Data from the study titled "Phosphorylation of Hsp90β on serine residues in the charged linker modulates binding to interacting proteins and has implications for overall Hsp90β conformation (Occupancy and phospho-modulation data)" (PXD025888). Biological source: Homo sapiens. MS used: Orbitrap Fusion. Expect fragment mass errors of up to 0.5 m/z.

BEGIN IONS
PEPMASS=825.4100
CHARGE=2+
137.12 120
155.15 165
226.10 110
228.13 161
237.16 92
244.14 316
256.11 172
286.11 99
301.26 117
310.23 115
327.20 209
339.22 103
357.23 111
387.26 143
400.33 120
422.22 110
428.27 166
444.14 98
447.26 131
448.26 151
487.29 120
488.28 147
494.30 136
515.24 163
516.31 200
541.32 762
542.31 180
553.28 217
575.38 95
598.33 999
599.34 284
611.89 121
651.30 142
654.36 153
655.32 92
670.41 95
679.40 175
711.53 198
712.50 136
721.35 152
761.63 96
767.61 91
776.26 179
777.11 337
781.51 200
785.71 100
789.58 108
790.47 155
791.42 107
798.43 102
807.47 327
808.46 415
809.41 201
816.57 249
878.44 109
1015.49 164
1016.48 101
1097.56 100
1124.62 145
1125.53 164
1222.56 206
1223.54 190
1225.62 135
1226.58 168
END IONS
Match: KVEAPETNIDKT(+79.97)PK
Match confidence: 0.99
Organism: Homo sapiens
Neutral mass: 1648.805 Da
Fragment ions: y(11)-H3PO4(2+) 598.33; y(2) 244.14; parent-H2O(2+) 816.57; y(4) 553.28; y(3)-H3PO4 327.20; y(10) 1222.56; y(6) 781.51; y(10)+i 1223.54; b(4) 428.27; y(9) 1125.53; b(2) 228.13; b(6) 654.36; y(7)(2+) 448.26; y(10)-H3PO4 1124.62; y(5)-NH3 651.30; b(11) 1225.62; y(10)(2+) 611.89; a(4) 400.33; b(3) 357.23; y(2)-H2O 226.10; y(7)-NH3 878.44; b(3)-H2O 339.22; b(10) 1097.56